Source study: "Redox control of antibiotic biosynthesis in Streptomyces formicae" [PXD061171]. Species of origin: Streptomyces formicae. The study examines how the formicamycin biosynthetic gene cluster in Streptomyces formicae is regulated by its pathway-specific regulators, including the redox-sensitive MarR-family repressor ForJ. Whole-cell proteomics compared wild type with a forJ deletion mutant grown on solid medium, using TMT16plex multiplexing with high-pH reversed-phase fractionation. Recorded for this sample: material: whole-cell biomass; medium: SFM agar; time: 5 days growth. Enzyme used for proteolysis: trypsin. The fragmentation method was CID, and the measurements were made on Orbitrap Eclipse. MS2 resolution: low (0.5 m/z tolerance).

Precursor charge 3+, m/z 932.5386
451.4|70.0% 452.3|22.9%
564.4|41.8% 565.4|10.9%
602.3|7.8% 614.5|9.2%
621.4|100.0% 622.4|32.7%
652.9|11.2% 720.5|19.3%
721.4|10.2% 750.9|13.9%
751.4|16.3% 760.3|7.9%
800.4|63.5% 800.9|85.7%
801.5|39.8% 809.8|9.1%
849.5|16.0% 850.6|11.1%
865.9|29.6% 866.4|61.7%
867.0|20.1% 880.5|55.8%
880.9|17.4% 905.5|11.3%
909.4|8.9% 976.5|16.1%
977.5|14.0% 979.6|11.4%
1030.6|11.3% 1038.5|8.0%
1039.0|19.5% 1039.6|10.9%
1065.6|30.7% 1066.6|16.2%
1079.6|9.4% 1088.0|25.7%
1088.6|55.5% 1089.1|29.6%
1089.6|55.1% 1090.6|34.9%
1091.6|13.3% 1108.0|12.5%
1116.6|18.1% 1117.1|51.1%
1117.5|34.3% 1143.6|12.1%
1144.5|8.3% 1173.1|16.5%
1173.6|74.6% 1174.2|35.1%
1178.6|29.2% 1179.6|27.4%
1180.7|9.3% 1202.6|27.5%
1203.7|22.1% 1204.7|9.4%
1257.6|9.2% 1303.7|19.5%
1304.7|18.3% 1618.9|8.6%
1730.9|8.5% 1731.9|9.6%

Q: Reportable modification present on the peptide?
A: Yes, a TMTpro tag on the N-terminus and a TMTpro tag on K22.

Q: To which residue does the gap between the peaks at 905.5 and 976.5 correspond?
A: Delta = 71.0; match: alanine (A) (residue mass 71.0).

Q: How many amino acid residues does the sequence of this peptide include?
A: Length: 22 residues.

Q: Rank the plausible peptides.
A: [TMTpro]-AMLGDIAILTGGTVISEEVGLK[TMTpro], 0.99

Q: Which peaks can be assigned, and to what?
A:
| m/z | ion |
|---|---|
| 451.4 | y1 |
| 452.3 | y1 iso1 |
| 564.4 | y2 |
| 565.4 | y2 iso1 |
| 602.3 | b3-H2O |
| 621.4 | y3 |
| 622.4 | y3 iso1 |
| 720.5 | y4 |
| 721.4 | y4 iso1 |
| 750.9 | b13-H2O++ |
| 760.3 | b13++ |
| 800.4 | b14-H2O++ |
| 809.8 | b14++ |
| 849.5 | y5 |
| 850.6 | y5 iso1 |
| 866.4 | b15++ |
| 905.5 | b6 |
| 909.4 | b16++ |
| 976.5 | b7 |
| 1039.0 | b18++ |
| 1065.6 | y7 |
| 1066.6 | y7 iso1 |
| 1088.0 | b19++ |
| 1089.1 | y19++ |
| 1117.1 | b20++ |
| 1173.6 | b21++ |
| 1178.6 | y8 |
| 1179.6 | y8 iso1 |
| 1202.6 | b9 |
| 1203.7 | b9 iso1 |
| 1303.7 | b10 |
| 1304.7 | b10 iso1 |
| 1730.9 | b15 |
| 1731.9 | b15 iso1 |

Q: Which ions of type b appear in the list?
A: b6, b7, b9, b10, b13, b14, b15, b16, b18, b19, b20 and b21.

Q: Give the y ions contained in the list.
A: y1, y2, y3, y4, y5, y7, y8 and y19.